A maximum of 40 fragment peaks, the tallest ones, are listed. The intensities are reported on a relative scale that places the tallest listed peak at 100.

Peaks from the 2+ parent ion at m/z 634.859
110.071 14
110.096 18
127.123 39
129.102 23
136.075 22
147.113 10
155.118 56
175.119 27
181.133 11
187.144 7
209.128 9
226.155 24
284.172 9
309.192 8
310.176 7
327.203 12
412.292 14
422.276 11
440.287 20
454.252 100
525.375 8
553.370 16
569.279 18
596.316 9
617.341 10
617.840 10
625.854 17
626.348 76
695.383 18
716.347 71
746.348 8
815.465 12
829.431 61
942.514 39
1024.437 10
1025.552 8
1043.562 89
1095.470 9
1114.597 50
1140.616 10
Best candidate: (+26)-KATLIFDHAAR (confidence 0.90)
PTMs: an acetaldehyde adduct on the N-terminus; Theoretical neutral mass: 1267.7037 Da; Precursor neutral mass: 1267.703 Da
Matched peaks: 454.252 = y4 | 1043.562 = y9 | 626.348 = precursor-NH3^2 | 716.347 = y6 | 829.431 = y7 | 155.118 = b1 | 1114.597 = y10 | 942.514 = y8 | 127.123 = a1 | 175.119 = y1 | 226.155 = b2 | 440.287 = b4 | 569.279 = y5 | 625.854 = precursor-H2O^2 | 553.370 = b5 | 412.292 = a4 | 110.071 = imm H | 815.465 = b7 | 327.203 = b3 | 422.276 = b4-H2O | 209.128 = b2-NH3 | 525.375 = a5 | 1025.552 = y9-H2O | 309.192 = b3-H2O | 310.176 = b3-NH3

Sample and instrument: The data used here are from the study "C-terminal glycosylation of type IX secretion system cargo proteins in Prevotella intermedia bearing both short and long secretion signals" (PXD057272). The material is from Prevotella intermedia ATCC 25611 = DSM 20706. The study characterises C-terminal glycosylation and signal cleavage of type IX secretion system cargo proteins in Prevotella intermedia, which carry short or long C-terminal signal domains. Membrane and outer membrane vesicle fractions were partially deglycosylated, separated by SDS-PAGE into gel segments and analysed by LC-MS/MS; culture fluid proteins below 10 kDa were analysed to locate cleavage sites. Sample details: strain: ATCC 25611; medium: brain-heart infusion and tryptic soy broth with hemin, vitamin K and cysteine; time: 24 h growth. Digestion: trypsin. The instrument was Orbitrap Fusion Lumos.